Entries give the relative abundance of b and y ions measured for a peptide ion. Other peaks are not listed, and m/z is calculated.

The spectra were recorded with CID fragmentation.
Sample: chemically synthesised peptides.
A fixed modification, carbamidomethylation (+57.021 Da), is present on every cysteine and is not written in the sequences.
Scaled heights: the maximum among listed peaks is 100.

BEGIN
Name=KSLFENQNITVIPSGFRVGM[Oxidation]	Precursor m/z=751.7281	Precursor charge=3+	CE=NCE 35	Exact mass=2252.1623
Ion m/z | RelativeIntensity | Ion
---: | ---: | ---:
866.419 | 100 | y8
694.383 | 89 | b12 2+
742.909 | 48 | b13 2+
637.841 | 47 | b11 2+
433.713 | 33 | y8 2+
719.372 | 20 | b6
1044.565 | 17 | b19 2+
490.255 | 12 | y9 2+
979.503 | 12 | y9
329.218 | 12 | b3
966.521 | 10 | b17 2+
1387.758 | 10 | b12
1016.055 | 9 | b18 2+
1175.605 | 9 | b10
682.334 | 8 | y6
888.470 | 7 | b16 2+
769.366 | 6 | y7
625.313 | 5 | y5
786.425 | 4 | b14 2+
605.329 | 4 | b5
1074.558 | 4 | b9
1274.674 | 4 | b11
1063.041 | 4 | y19 2+
847.431 | 3 | b7
590.313 | 3 | y11 2+
588.306 | 3 | b10 2+
961.474 | 3 | b8
889.449 | 2 | y16 2+
478.244 | 2 | y4
537.783 | 2 | b9 2+
539.789 | 2 | y10 2+
360.190 | 2 | b6 2+
1078.571 | 2 | y10
481.241 | 2 | b8 2+
1019.525 | 2 | y18 2+
1179.619 | 2 | y11
962.983 | 1 | y17 2+
313.160 | 1 | y5 2+
223.075 | 1 | y2
424.219 | 1 | b7 2+
322.143 | 1 | y3
476.287 | 1 | b4
303.168 | 1 | b5 2+
1406.746 | 1 | y13
216.134 | 1 | b2
385.187 | 1 | y7 2+
1292.703 | 1 | y12
1775.933 | 1 | b16
END

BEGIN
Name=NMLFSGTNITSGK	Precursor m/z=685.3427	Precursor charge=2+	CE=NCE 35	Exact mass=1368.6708
Ion m/z | RelativeIntensity | Ion
---: | ---: | ---:
1011.511 | 100 | y10
864.442 | 74 | y9
359.175 | 55 | b3
1124.595 | 44 | y11
777.410 | 36 | y8
865.387 | 33 | b8
506.243 | 26 | b4
506.259 | 26 | y10 2+
628.321 | 20 | y12 2+
392.214 | 19 | y4
246.091 | 19 | b2
593.275 | 17 | b5
978.471 | 13 | b9
650.297 | 13 | b6
562.801 | 12 | y11 2+
619.341 | 11 | y6
1079.519 | 10 | b10
720.389 | 8 | y7
291.166 | 8 | y3
1223.573 | 7 | b12
505.298 | 5 | y5
751.344 | 4 | b7
1166.551 | 3 | b11
310.174 | 1 | y6 2+
204.134 | 1 | y2
389.209 | 1 | y8 2+
1255.635 | 1 | y12
END

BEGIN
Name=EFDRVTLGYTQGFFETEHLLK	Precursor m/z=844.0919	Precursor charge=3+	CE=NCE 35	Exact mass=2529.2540
Ion m/z | RelativeIntensity | Ion
---: | ---: | ---:
835.415 | 100 | y14 2+
806.904 | 55 | y13 2+
1016.541 | 36 | y8
1192.582 | 28 | b20 2+
740.430 | 28 | y6
1136.039 | 26 | b19 2+
918.468 | 23 | b8
1081.531 | 21 | b9
869.473 | 21 | y7
1220.631 | 19 | y10
748.362 | 19 | b6
725.372 | 18 | y12 2+
861.446 | 17 | b7
582.308 | 17 | y9 2+
684.333 | 15 | b12 2+
1163.609 | 15 | y9
639.382 | 13 | y5
1127.579 | 13 | y19 2+
647.315 | 12 | b5
1079.497 | 10 | b18 2+
541.269 | 9 | b9 2+
510.340 | 9 | y4
548.246 | 8 | b4
610.819 | 8 | y10 2+
1182.579 | 8 | b10
1367.659 | 7 | b12
946.447 | 7 | b16 2+
508.774 | 6 | y8 2+
1514.727 | 6 | b13
895.923 | 6 | b15 2+
1348.690 | 5 | y11
942.481 | 5 | y16 2+
591.793 | 3 | b10 2+
1310.638 | 3 | b11
1449.737 | 3 | y12
373.281 | 3 | y3
431.227 | 2 | b7 2+
370.719 | 2 | y6 2+
260.197 | 2 | y2
324.161 | 2 | b5 2+
320.195 | 1 | y5 2+
392.145 | 1 | b3
1661.796 | 1 | b14
277.118 | 1 | b2
435.240 | 1 | y7 2+
1669.822 | 1 | y14
END

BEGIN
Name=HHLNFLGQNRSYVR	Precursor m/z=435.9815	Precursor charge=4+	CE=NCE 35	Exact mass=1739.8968
Ion m/z | RelativeIntensity | Ion
---: | ---: | ---:
490.257 | 100 | y8 2+
546.799 | 40 | y9 2+
649.320 | 22 | b5
620.333 | 18 | y10 2+
325.164 | 13 | b5 2+
251.630 | 11 | b4 2+
502.252 | 11 | b4
364.868 | 7 | y9 3+
381.706 | 6 | b6 2+
461.746 | 5 | y7 2+
413.891 | 5 | y10 3+
397.717 | 4 | y6 2+
275.125 | 4 | b2
388.209 | 2 | b3
327.174 | 2 | y8 3+
609.318 | 2 | b10 2+
410.217 | 2 | b7 2+
175.119 | 2 | y1
316.500 | 1 | b8 3+
677.355 | 1 | y11 2+
522.936 | 1 | b13 3+
531.267 | 1 | b9 2+
474.246 | 1 | b8 2+
262.645 | 1 | y4 2+
406.548 | 1 | b10 3+
535.287 | 1 | y13 3+
762.405 | 1 | b6
734.366 | 1 | b12 2+
227.466 | 1 | y5 3+
274.187 | 1 | y2
217.112 | 1 | b5 3+
194.608 | 1 | b3 2+
308.167 | 1 | y7 3+
680.384 | 1 | y5
652.834 | 1 | b11 2+
130.075 | 1 | b3 3+
219.129 | 1 | y3 2+
265.480 | 1 | y6 3+
819.426 | 1 | b7
733.897 | 1 | y12 2+
802.426 | 1 | y13 2+
138.066 | 1 | b2 2+
168.089 | 1 | b4 3+
435.558 | 1 | b11 3+
137.597 | 1 | y2 2+
1092.591 | 1 | y9
END

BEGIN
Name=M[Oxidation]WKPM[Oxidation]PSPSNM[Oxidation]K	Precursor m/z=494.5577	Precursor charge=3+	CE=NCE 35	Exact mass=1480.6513
Ion m/z | RelativeIntensity | Ion
---: | ---: | ---:
445.699 | 100 | b7 2+
592.276 | 90 | y5
574.776 | 15 | y10 2+
388.684 | 14 | y7 2+
776.361 | 14 | y7
667.815 | 11 | y11 2+
462.202 | 9 | y8 2+
462.217 | 9 | b3
353.656 | 9 | b5 2+
668.280 | 6 | b11 2+
706.305 | 6 | b5
296.642 | 6 | y5 2+
334.122 | 5 | b2
559.270 | 5 | b4
510.728 | 4 | y9 2+
408.191 | 3 | y3
890.390 | 3 | b7
402.183 | 3 | b6 2+
537.741 | 2 | b9 2+
679.308 | 2 | y6
147.113 | 1 | y1
340.158 | 1 | y6 2+
294.148 | 1 | y2
204.599 | 1 | y3 2+
803.358 | 1 | b6
280.138 | 1 | b4 2+
END

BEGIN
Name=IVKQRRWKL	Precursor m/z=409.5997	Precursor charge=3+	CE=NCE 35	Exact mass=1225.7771
Ion m/z | RelativeIntensity | Ion
---: | ---: | ---:
557.354 | 100 | y8 2+
507.820 | 81 | y7 2+
548.349 | 8 | b8 2+
213.160 | 4 | b2
443.772 | 4 | y6 2+
391.261 | 1 | b6 2+
132.102 | 1 | y1
379.743 | 1 | y5 2+
484.301 | 1 | b7 2+
446.276 | 1 | y3
260.197 | 1 | y2
602.377 | 1 | y4
469.313 | 1 | b4
313.211 | 1 | b5 2+
625.414 | 1 | b5
301.692 | 1 | y4 2+
341.255 | 1 | b3
781.516 | 1 | b6
758.478 | 1 | y5
886.537 | 1 | y6
235.160 | 1 | b4 2+
171.131 | 1 | b3 2+
967.595 | 1 | b7
END

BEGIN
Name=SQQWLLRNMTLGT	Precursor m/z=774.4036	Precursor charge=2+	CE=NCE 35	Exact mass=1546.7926
Ion m/z | RelativeIntensity | Ion
---: | ---: | ---:
756.404 | 100 | b6
686.364 | 87 | b11 2+
714.874 | 59 | b12 2+
629.822 | 54 | b10 2+
1157.588 | 46 | b9
1258.636 | 45 | b10
643.320 | 40 | b5
792.403 | 34 | y7
912.505 | 26 | b7
905.487 | 23 | y8
666.858 | 14 | y11 2+
1026.548 | 14 | b8
1371.720 | 12 | b11
1018.571 | 12 | y9
636.302 | 11 | y6
391.219 | 10 | y4
1204.651 | 9 | y10
530.236 | 9 | b4
602.829 | 6 | y10 2+
579.298 | 5 | b9 2+
344.156 | 5 | b3
522.259 | 5 | y5
290.171 | 4 | y3
1332.709 | 4 | y11
453.247 | 1 | y8 2+
1428.742 | 1 | b12
END

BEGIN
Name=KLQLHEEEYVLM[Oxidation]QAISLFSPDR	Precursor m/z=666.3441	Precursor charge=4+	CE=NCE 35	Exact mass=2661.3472
Ion m/z | RelativeIntensity | Ion
---: | ---: | ---:
576.959 | 100 | b14 3+
621.299 | 75 | y5
864.935 | 52 | b14 2+
614.654 | 45 | b15 3+
474.231 | 38 | y4
821.415 | 37 | y7
643.664 | 33 | b16 3+
759.393 | 26 | b19 3+
553.280 | 25 | b13 3+
921.477 | 19 | b15 2+
829.416 | 19 | b13 2+
1021.535 | 18 | b17 2+
1021.991 | 18 | y17 2+
765.387 | 15 | b12 2+
387.199 | 15 | y3
964.993 | 14 | b16 2+
957.469 | 14 | y16 2+
734.383 | 13 | y6
635.327 | 13 | b10 2+
934.499 | 12 | y8
510.594 | 12 | b12 3+
892.948 | 12 | y15 2+
691.869 | 9 | b11 2+
585.793 | 6 | b9 2+
640.819 | 6 | y11 2+
681.359 | 6 | b17 3+
697.361 | 5 | y12 2+
620.388 | 5 | b5
467.753 | 5 | y8 2+
845.425 | 4 | y21 3+
567.301 | 3 | y10 2+
439.740 | 3 | b7 2+
411.211 | 3 | y7 2+
749.430 | 3 | b6
504.261 | 3 | b8 2+
727.349 | 2 | y18 3+
503.272 | 2 | y9 2+
791.743 | 2 | b20 3+
828.427 | 2 | y14 2+
367.695 | 2 | y6 2+
311.153 | 1 | y5 2+
1138.585 | 1 | b19 2+
1005.536 | 1 | y9
370.245 | 1 | b3
390.865 | 1 | b9 3+
1090.520 | 1 | y18 2+
1007.516 | 1 | b8
375.219 | 1 | b6 2+
483.329 | 1 | b4
461.582 | 1 | b11 3+
242.168 | 1 | b4 2+
242.186 | 1 | b2
293.496 | 1 | b7 3+
1133.595 | 1 | y10
290.146 | 1 | y2
237.619 | 1 | y4 2+
1170.579 | 1 | b9
1269.647 | 1 | b10
336.510 | 1 | b8 3+
1529.767 | 1 | b12
1244.625 | 1 | b21 2+
END

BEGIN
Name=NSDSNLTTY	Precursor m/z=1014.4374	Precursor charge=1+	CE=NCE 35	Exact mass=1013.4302
Ion m/z | RelativeIntensity | Ion
---: | ---: | ---:
631.268 | 100 | b6
833.364 | 95 | b8
732.316 | 78 | b7
698.336 | 45 | y6
518.184 | 13 | b5
611.304 | 8 | y5
317.109 | 5 | b3
900.395 | 5 | y8
404.141 | 4 | b4
497.261 | 4 | y4
813.362 | 3 | y7
384.177 | 2 | y3
END

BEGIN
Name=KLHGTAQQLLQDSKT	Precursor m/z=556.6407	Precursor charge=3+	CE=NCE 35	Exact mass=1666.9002
Ion m/z | RelativeIntensity | Ion
---: | ---: | ---:
545.822 | 100 | b10 2+
489.280 | 70 | b9 2+
774.928 | 60 | b14 2+
691.362 | 49 | y6
667.365 | 45 | b12 2+
710.881 | 42 | b13 2+
537.314 | 27 | b5
432.738 | 23 | b8 2+
770.410 | 22 | y14 2+
578.278 | 20 | y5
609.851 | 18 | b11 2+
450.219 | 16 | y4
804.446 | 14 | y7
736.410 | 12 | b7
713.868 | 10 | y13 2+
466.756 | 10 | y8 2+
335.193 | 10 | y3
368.709 | 10 | b7 2+
645.338 | 9 | y12 2+
346.185 | 8 | y6 2+
864.469 | 7 | b8
379.245 | 7 | b3
436.267 | 6 | b4
402.727 | 6 | y7 2+
977.553 | 6 | b9
608.352 | 5 | b6
242.186 | 5 | b2
616.828 | 4 | y11 2+
566.304 | 4 | y10 2+
932.505 | 4 | y8
248.160 | 3 | y2
269.161 | 2 | b5 2+
304.679 | 2 | b6 2+
1090.637 | 2 | b10
289.643 | 1 | y5 2+
190.126 | 1 | b3 2+
1060.563 | 1 | y9
168.100 | 1 | y3 2+
1131.600 | 1 | y10
1289.670 | 1 | y12
1232.648 | 1 | y11
1333.722 | 1 | b12
1420.754 | 1 | b13
1218.695 | 1 | b11
END

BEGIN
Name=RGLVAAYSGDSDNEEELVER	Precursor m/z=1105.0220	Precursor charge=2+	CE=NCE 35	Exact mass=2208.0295
Ion m/z | RelativeIntensity | Ion
---: | ---: | ---:
990.500 | 100 | b10
1219.544 | 87 | y10
1017.485 | 78 | y8
1192.559 | 67 | b12
645.357 | 16 | y5
774.399 | 16 | y6
516.314 | 14 | y4
1693.730 | 10 | b16
1435.645 | 9 | b14
1564.687 | 9 | b15
731.420 | 8 | b7
1391.592 | 5 | y12
1077.532 | 4 | b11
1478.624 | 4 | y13
568.357 | 4 | b6
1806.814 | 4 | b17
818.452 | 4 | b8
892.384 | 3 | y16 2+
1641.688 | 3 | y14
903.442 | 3 | y7
903.911 | 3 | b17 2+
1306.602 | 3 | b13
497.319 | 3 | b5
875.473 | 3 | b9
1132.512 | 2 | y9
718.326 | 2 | b14 2+
426.282 | 2 | b4
1783.762 | 2 | y16
1712.725 | 2 | y15
1905.882 | 2 | b18
403.230 | 2 | y3
1334.571 | 2 | y11
847.369 | 1 | b16 2+
1882.830 | 1 | y17
856.866 | 1 | y15 2+
782.847 | 1 | b15 2+
998.461 | 1 | y18 2+
1026.971 | 1 | y19 2+
1995.914 | 1 | y18
327.214 | 1 | b3
953.445 | 1 | b18 2+
821.347 | 1 | y14 2+
696.300 | 1 | y12 2+
941.919 | 1 | y17 2+
539.270 | 1 | b11 2+
739.816 | 1 | y13 2+
END

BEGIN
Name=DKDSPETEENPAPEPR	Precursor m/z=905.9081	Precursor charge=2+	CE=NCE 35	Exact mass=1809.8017
Ion m/z | RelativeIntensity | Ion
---: | ---: | ---:
666.357 | 100 | y6
1365.628 | 92 | y12
848.395 | 58 | y15 2+
780.400 | 56 | y7
498.267 | 55 | y4
1145.459 | 46 | b10
1539.645 | 44 | b14
1452.660 | 44 | y13
1313.549 | 40 | b12
1139.533 | 37 | y10
272.172 | 26 | y2
1567.687 | 24 | y14
1038.485 | 23 | y9
1031.416 | 19 | b9
359.156 | 16 | b3
446.188 | 15 | b4
672.284 | 11 | b6
1268.575 | 10 | y11
773.331 | 9 | b7
569.304 | 8 | y5
726.834 | 7 | y13 2+
683.318 | 7 | y12 2+
705.805 | 4 | b13 2+
570.270 | 3 | y10 2+
909.442 | 2 | y8
1242.512 | 2 | b11
1410.602 | 2 | b13
543.241 | 2 | b5
401.214 | 2 | y3
784.347 | 2 | y14 2+
770.326 | 1 | b14 2+
1636.697 | 1 | b15
634.791 | 1 | y11 2+
455.225 | 1 | y8 2+
573.233 | 1 | b10 2+
451.691 | 1 | b8 2+
516.212 | 1 | b9 2+
END